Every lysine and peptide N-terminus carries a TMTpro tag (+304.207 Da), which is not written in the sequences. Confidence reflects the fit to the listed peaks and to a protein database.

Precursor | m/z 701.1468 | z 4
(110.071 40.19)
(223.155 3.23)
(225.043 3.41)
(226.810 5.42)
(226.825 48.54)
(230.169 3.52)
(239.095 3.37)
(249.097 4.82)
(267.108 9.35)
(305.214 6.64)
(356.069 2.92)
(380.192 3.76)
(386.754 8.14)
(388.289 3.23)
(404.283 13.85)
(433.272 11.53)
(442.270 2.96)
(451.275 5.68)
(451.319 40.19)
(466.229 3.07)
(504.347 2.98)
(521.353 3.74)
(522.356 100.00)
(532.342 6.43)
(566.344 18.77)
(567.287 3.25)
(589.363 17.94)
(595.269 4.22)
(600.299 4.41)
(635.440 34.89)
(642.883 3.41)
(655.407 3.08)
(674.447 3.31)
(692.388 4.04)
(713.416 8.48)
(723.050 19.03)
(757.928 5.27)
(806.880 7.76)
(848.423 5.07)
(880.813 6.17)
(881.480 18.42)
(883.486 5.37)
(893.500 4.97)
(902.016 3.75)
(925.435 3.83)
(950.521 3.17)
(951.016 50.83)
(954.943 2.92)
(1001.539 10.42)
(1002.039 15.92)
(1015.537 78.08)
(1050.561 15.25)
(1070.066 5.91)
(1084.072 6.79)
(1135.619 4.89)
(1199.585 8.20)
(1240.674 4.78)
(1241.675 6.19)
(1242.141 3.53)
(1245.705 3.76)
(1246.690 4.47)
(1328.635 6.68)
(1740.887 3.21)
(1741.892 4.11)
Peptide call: QVGIPSELRTEGLTDEHIAK
Estimated probability: 0.99
Formula: C110[13C]14H207N29[15N]4O39
Monoisotopic mass: 2800.5580 Da
Mass error: +0.0 ppm
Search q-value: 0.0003
Source protein: Small ribosomal subunit protein uS13 (rpsM, Q6MJ33)
Protein positions: 36-55
Precursor neutral mass: 2800.558 Da
Order taken from the database: S6-R9, T10-E11, G12-T14
Ions assigned: H immonium at 110.071; int EH-18 at 249.097; int EH at 267.108; intact tag at 305.214; int EHI at 380.192; y4(2+) at 386.754; b1 at 433.272; y5-18(2+) at 442.270; y5(2+) at 451.275; y1 at 451.319; a2 at 504.347; y2 at 522.356; b2 at 532.342; b3 at 589.363; y3 at 635.440; b9(2+) at 642.883; b17(3+) at 723.050; b11(2+) at 757.928; b14(2+) at 893.500; b15(2+) at 951.016; y15(2+) at 1002.039; b16(2+) at 1015.537; y16(2+) at 1050.561; b17(2+) at 1084.072; y18(2+) at 1135.619

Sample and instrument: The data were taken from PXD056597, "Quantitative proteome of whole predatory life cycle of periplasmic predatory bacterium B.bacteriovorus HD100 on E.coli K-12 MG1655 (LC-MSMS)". The sample derives from Bdellovibrio bacteriovorus HD100. Experimental condition: strain: HD100 and K-12 MG1655; material: cell pellet; genotype: wild type; medium: Ca/HEPES buffer. The digest was prepared with trypsin. Data acquired on Orbitrap Fusion Lumos.